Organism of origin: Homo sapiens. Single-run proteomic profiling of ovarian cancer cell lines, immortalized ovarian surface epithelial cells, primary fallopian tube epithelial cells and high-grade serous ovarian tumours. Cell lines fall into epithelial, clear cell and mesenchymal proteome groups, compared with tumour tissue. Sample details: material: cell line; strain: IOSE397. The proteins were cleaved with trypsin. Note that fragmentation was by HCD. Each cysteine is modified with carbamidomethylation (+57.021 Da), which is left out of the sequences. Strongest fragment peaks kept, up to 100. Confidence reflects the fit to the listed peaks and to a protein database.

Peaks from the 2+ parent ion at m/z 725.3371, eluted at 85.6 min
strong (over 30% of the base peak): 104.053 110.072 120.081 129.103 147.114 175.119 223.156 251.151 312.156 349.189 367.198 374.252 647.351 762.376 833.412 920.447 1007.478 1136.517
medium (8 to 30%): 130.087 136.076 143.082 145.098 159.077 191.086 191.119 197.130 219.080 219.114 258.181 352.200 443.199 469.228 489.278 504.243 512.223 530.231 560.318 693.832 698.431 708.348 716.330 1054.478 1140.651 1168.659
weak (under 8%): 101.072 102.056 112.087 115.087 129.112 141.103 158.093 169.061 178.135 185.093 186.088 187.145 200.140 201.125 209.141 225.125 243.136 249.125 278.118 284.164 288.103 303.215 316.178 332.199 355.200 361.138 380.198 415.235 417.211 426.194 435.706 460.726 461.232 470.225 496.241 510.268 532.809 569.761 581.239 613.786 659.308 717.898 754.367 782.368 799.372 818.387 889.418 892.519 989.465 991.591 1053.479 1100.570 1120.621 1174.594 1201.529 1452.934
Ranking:
1) (-17.03)-QLSMSSADSADAKR	99%
Elemental formula: C57H96N18O24S; Monoisotopic mass: 1448.6566 Da; Precursor error: +2.1 ppm; From protein: Protein PRRC2B (PRRC2B, Q5JSZ5); Precursor neutral mass: 1448.660 Da
Peak assignments: 101.072 Imm-Q; 104.053 Imm-M; 112.087 Imm-R-NH3; 129.112 Imm-R; 158.093 y(1)-NH3; 159.077 internal SA; 175.119 y(1); 191.086 internal SM-CO; 197.130 a(2); 200.140 internal AK; 201.125 internal LS; 219.080 internal SM; 225.125 b(2); 284.164 a(3); 303.215 y(2); 312.156 b(3); 361.138 internal SSAD; 374.252 y(3); 417.211 y(8)++; 443.199 b(4); 460.726 y(9)++; 489.278 y(4); 504.243 y(10)++; 512.223 b(5)-H2O; 530.231 b(5); 560.318 y(5); 569.761 y(11)++; 647.351 y(6); 716.330 precursor-H2O++; 762.376 y(7); 833.412 y(8); 920.447 y(9); 989.465 y(10)-H2O; 1007.478 y(10)